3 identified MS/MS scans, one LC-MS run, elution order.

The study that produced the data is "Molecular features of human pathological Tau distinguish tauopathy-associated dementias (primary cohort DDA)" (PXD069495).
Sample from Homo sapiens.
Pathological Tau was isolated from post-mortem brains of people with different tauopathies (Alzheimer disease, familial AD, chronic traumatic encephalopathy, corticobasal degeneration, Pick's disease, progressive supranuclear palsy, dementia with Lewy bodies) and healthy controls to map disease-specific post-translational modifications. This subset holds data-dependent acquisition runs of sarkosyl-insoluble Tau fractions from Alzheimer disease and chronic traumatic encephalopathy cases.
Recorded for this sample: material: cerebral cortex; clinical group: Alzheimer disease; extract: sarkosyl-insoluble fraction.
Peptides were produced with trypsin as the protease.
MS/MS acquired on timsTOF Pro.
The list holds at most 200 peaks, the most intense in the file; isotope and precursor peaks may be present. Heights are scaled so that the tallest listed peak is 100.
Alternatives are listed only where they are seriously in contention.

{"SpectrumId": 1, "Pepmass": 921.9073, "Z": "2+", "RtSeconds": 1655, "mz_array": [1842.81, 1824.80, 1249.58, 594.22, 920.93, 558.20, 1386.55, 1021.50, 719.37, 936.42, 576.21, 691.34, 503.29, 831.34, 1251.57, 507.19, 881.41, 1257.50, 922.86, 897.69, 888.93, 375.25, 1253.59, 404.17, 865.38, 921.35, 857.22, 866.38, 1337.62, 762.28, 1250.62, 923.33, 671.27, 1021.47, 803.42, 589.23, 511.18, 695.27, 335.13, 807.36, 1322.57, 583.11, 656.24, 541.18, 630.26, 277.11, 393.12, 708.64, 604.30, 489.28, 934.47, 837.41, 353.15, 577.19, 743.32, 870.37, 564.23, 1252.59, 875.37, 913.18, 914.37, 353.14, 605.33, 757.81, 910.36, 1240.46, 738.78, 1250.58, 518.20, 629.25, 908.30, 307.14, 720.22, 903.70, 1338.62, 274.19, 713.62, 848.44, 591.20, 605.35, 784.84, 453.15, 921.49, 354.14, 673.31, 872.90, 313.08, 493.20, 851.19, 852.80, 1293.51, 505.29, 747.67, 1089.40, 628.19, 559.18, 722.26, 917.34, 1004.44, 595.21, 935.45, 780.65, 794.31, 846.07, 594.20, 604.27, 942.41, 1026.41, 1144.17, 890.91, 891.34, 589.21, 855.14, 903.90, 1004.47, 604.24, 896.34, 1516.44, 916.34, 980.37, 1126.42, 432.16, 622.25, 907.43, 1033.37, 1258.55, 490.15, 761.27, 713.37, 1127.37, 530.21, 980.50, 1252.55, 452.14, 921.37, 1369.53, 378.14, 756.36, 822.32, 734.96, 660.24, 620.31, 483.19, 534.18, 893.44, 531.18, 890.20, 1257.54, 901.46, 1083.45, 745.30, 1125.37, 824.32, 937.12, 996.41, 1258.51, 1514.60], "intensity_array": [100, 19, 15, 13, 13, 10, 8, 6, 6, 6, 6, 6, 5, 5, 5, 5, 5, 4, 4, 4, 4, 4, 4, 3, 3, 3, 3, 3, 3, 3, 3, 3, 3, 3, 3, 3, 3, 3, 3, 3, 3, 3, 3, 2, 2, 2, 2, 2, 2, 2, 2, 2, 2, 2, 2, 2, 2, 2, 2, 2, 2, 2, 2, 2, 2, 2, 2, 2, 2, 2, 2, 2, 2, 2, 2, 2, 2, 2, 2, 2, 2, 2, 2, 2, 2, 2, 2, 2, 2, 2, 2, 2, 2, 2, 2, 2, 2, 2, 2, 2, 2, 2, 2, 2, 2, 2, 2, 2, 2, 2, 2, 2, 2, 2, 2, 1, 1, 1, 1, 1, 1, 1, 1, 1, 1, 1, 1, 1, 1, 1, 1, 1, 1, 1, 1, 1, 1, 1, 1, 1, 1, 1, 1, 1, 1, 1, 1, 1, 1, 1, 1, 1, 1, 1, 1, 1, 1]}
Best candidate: SGSM(ox)QSPMSSQDTSQLR
Reliability: 90%
Runners-up: none
Mods: oxidation on M4
Formula: C70H119N23O31S2
Bond coverage: 6 of 16
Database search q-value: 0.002
Order not fixed by the main ion series: S1-Q5, P7-M8, S10-Q11, D12-T13, S14-R17
Fragment annotation: 503.29 = y4, 507.19 = b5, 576.21 = b6-H2O, 577.19 = b6-NH3, 594.22 = b6, 719.37 = y6, 822.32 = b8, 891.34 = b9-H2O, 934.47 = y8, 1004.47 = y9-NH3, 1021.50 = y9, 1249.58 = y11, 1250.58 = y11 iso1, 1842.81 = p

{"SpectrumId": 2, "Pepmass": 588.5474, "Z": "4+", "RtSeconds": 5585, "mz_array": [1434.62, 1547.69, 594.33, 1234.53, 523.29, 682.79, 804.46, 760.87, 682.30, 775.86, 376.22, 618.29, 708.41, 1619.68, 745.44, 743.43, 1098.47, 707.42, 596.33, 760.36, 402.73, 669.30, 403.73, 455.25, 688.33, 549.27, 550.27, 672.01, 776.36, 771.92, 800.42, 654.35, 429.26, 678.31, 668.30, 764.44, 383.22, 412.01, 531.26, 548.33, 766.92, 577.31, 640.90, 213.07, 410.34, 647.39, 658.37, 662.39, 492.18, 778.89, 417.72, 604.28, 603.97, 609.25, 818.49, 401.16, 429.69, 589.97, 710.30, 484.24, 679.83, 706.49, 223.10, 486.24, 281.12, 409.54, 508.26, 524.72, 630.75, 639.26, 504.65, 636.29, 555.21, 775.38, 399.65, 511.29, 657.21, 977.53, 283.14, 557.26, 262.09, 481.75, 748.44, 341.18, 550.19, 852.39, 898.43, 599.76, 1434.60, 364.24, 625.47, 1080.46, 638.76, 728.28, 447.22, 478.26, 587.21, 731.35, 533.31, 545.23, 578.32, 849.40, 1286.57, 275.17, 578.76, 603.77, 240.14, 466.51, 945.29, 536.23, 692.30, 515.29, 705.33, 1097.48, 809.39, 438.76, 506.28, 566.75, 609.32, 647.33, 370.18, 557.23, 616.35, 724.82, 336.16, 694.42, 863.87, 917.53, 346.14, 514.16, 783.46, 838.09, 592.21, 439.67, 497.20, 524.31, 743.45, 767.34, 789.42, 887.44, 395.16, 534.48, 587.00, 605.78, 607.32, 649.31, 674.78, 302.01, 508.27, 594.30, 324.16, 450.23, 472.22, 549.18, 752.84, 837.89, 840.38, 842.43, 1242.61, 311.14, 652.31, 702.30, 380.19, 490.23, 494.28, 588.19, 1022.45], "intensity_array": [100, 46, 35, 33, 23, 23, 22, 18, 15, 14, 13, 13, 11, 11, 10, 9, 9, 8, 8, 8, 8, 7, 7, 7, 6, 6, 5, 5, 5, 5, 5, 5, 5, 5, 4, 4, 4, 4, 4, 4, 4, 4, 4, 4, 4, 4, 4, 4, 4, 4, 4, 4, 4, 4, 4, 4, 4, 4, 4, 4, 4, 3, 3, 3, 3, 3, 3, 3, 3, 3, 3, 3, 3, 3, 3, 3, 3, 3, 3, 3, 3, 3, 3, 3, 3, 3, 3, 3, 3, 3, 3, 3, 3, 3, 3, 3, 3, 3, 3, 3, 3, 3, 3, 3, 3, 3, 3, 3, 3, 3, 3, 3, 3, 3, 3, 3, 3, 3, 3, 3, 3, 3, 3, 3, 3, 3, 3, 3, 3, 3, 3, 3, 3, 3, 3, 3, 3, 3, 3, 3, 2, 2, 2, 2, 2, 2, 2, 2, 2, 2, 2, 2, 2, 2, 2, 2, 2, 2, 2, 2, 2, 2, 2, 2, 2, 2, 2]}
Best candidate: KGDTFSC(pam)MVGHEALPLAFTQK
Reliability: 99%
Runners-up: none
Mods: propionamide on C7
Formula: C104H163N27O31S2
Bond coverage: 12 of 20
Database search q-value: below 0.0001
Order not fixed by the main ion series: K1-F5, C7-G10, Q20-K21
Fragment annotation: 275.17 = y2, 283.14 = b3-H2O, 376.22 = y3, 402.73 = y7^2+, 523.29 = y4, 531.26 = b5-H2O, 549.27 = b5, 594.33 = y5, 609.25 = b11-NH3^2+, 618.29 = b6-H2O, 636.29 = b6, 682.30 = b12^2+, 682.79 = b12^2+ iso1, 707.42 = y6, 804.46 = y7, 1022.45 = b9-H2O, 1080.46 = b10-NH3, 1097.48 = b10, 1234.53 = b11, 1434.62 = b13, 1547.69 = b14

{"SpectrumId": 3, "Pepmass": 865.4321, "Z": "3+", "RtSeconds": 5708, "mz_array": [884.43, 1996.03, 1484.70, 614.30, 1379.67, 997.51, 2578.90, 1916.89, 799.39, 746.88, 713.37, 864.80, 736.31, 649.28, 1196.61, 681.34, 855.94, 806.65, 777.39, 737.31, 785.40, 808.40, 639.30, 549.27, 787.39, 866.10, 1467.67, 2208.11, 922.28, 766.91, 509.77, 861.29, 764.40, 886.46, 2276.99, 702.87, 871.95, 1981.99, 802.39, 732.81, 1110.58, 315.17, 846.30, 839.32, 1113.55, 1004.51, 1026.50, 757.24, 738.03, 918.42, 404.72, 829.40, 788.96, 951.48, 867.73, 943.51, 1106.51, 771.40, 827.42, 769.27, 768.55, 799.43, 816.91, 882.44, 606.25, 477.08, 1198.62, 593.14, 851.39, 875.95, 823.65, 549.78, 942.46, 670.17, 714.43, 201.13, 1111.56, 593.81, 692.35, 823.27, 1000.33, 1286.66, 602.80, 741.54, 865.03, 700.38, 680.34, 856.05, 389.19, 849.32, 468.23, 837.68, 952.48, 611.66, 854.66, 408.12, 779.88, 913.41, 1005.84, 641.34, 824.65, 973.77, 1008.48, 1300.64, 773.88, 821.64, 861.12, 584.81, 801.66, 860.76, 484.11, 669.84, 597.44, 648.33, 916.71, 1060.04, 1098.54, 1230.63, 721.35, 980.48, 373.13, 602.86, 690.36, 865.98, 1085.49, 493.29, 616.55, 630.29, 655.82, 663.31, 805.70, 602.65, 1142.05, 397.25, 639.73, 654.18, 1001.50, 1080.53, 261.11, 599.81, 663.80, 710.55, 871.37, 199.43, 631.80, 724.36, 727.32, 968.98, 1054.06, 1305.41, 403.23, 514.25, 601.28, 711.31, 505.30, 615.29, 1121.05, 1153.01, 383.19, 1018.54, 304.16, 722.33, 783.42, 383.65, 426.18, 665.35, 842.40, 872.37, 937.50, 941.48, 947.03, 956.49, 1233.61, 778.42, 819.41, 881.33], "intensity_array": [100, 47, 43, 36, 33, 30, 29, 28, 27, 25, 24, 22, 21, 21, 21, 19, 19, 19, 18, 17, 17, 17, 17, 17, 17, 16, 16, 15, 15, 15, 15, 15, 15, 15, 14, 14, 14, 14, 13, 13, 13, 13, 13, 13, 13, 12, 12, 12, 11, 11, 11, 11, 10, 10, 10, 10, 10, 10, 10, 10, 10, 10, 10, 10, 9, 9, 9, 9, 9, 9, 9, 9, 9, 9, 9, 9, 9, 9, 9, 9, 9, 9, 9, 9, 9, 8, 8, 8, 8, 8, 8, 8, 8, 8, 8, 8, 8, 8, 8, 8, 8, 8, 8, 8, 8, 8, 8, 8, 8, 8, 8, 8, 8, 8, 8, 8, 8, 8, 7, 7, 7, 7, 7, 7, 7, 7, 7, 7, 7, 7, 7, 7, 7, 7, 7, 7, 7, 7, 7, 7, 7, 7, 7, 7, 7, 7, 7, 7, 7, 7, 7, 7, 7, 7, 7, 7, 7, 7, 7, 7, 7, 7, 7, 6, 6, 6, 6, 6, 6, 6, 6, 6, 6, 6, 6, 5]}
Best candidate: LINYHQEQAVNC(pam)LLGNVFYER
Reliability: 99%
Runners-up: none
Mods: propionamide on C12
Formula: C116H176N32O34S
Bond coverage: 12 of 20
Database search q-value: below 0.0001
Order not fixed by the main ion series: L1-H5, Q6-Q8, F18-Y19, E20-R21
Fragment annotation: 304.16 = y2, 549.27 = b9^2+, 614.30 = y4, 641.34 = b5, 655.82 = b11^2+, 713.37 = y5, 799.39 = b13^2+, 827.42 = y6, 855.94 = b14^2+, 884.43 = y7, 941.48 = b16^2+, 968.98 = y16-NH3^2+, 980.48 = y8-NH3, 997.51 = y8, 1008.48 = b8-H2O, 1026.50 = b8, 1080.53 = b9-NH3, 1110.58 = y9, 1196.61 = b10, 1467.67 = b12-NH3, 1484.70 = b12